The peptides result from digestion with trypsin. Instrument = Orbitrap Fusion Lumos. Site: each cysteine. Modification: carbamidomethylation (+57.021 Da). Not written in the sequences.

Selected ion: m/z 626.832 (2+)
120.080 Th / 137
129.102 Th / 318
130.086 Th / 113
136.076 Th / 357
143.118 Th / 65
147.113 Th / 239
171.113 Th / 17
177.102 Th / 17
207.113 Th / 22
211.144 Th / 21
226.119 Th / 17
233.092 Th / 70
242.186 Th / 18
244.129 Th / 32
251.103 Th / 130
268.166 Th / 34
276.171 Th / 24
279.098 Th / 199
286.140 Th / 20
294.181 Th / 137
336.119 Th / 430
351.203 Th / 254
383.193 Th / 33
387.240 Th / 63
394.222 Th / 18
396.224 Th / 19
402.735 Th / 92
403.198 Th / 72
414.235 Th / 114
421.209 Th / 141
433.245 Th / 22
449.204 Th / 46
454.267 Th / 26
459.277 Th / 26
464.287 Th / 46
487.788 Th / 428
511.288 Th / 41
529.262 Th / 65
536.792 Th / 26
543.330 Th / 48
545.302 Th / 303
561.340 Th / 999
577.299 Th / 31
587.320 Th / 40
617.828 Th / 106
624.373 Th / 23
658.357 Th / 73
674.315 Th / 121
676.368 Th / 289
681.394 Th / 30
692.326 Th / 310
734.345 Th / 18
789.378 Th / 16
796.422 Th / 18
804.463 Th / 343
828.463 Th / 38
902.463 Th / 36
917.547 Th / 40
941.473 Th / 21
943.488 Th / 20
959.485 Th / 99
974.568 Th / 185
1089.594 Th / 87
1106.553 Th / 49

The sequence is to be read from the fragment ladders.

With a charge of 2+, the precursor at m/z 626.832 amounts to 1251.649 Da as a neutral molecule.

y-ion ladder, read starting at the C-terminus, from H2O plus a proton (19.018):
y1 147.113: +128.095 = K
y2 294.181: +147.068 = F
y3 351.203: +57.022 = G
y4 464.287: +113.084 = L/I
y5 561.340: +97.053 = P
y6 676.368: +115.028 = D
y7 804.463: +128.095 = K
y8 917.547: +113.084 = L/I
y9 974.568: +57.021 = G
y10 1089.594: +115.026 = perhaps D
From the end of the y ladder to the whole peptide (MH+): 163.06 = Y

b ladder, starting at 1.007 for a proton, read from the N-terminus:
b2 279.098: +278.091 = a mass that would fit D + Y, or F + M, or M + M(+15.99)
b3 336.119: +57.021 = G
b4 449.204: +113.085 = L/I
b5 577.299: +128.095 = K
b6 692.326: +115.027 = D
b7 789.378: +97.052 = P
b8 902.463: +113.085 = L/I
b9 959.485: +57.022 = G
b10 1106.553: +147.068 = F
Taking water and the last b ion from MH+ leaves 128.09 = K

What the steps support is Y(115.026 Da)GLKDPLGFK; they leave the rest open. L is written for L/I.

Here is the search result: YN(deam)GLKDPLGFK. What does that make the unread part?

N(deam) weighs 115.027, for the gap of 115.026.
The whole peptide comes to 1251.650 Da, against 1251.649 measured.

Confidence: 99%
Marked peaks: {"immonium F": 120.080, "y1-H2O": 129.102, "y1-NH3": 130.086, "immonium Y": 136.076, "int GL-CO": 143.118, "y1": 147.113, "int GL": 171.113, "int PL": 211.144, "int LK": 242.186, "int KD": 244.129, "a2": 251.103, "int PLG": 268.166, "y2-H2O": 276.171, "b2": 279.098, "int N(deam)GL": 286.140, "y2": 294.181, "b3": 336.119, "y3": 351.203, "int DPLG": 383.193, "y7-NH3++": 394.222, "y7++": 402.735, "int N(deam)GLK": 414.235, "a4": 421.209, "b4": 449.204, "int LKDP": 454.267, "y8++": 459.277, "y4": 464.287, "y9++": 487.788, "y10-NH3++": 536.792, "y10++": 545.302, "y5": 561.340, "b5": 577.299, "precursor-H2O++": 617.828, "y6-H2O": 658.357, "b6-H2O": 674.315, "y6": 676.368, "b6": 692.326, "b7": 789.378, "y7": 804.463, "b8": 902.463, "y8": 917.547, "b9-H2O": 941.473, "b9": 959.485, "y9": 974.568, "y10": 1089.594, "b10": 1106.553}